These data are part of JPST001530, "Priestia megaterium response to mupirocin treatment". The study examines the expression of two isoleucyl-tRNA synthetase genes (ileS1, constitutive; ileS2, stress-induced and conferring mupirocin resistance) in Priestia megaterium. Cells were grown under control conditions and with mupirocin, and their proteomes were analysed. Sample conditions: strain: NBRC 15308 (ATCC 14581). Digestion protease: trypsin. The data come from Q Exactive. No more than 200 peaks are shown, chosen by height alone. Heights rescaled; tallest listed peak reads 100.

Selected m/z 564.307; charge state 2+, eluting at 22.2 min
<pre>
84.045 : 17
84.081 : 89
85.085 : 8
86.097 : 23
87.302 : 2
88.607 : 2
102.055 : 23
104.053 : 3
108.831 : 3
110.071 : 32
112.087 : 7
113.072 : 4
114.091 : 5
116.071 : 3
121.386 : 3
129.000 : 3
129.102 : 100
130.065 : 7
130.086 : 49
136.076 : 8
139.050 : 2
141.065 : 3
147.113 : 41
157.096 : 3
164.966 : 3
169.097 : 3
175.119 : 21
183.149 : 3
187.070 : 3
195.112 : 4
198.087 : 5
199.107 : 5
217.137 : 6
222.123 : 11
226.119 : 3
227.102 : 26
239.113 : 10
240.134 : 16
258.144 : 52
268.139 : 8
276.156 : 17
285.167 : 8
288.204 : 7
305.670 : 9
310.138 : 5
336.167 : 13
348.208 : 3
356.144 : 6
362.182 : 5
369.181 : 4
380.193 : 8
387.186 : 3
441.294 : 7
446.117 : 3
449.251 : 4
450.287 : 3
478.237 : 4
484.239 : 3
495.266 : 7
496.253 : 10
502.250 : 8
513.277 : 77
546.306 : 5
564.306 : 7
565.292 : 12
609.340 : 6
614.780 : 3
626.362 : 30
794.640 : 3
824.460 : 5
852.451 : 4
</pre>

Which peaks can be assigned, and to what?
147.113	y(1)+ +K
276.156	y(2)+ +E
502.250	y(4)+ +PE
285.167	b(2)+ +QR
513.277	b(4)+ +LD
626.362	b(5)+ +L
852.451	b(7)+ +PE
129.102	y(1)-H2O+
130.086	y(1)-NH3+
258.144	y(2)-H2O+
387.186	y(3)-H2O+
484.239	y(4)-H2O+
268.139	b(2)-NH3+
495.266	b(4)-H2O+
496.253	b(4)-NH3+
609.340	b(5)-NH3+
824.460	a(7)+
564.306	prec++
356.144	internal PEE
84.045	imm(E-H2O)
84.081	imm(K-NH3)
86.097	imm(L/I)
102.055	imm(E)
112.087	imm(R-NH3)
85.085	imm(K-NH3) 13C

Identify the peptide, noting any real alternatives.
1) QRLDLPEEK [firm]

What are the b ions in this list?
b2, b4, b5 and b7.

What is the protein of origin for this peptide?
Beta-ketoacyl-[acyl-carrier-protein] synthase III (fabH, A0A0B6AMK1), residues 249 to 257.

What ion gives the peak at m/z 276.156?
The ion at m/z 276.156 is y(2)+, corresponding to the last 2 residues (EK), charge 1+.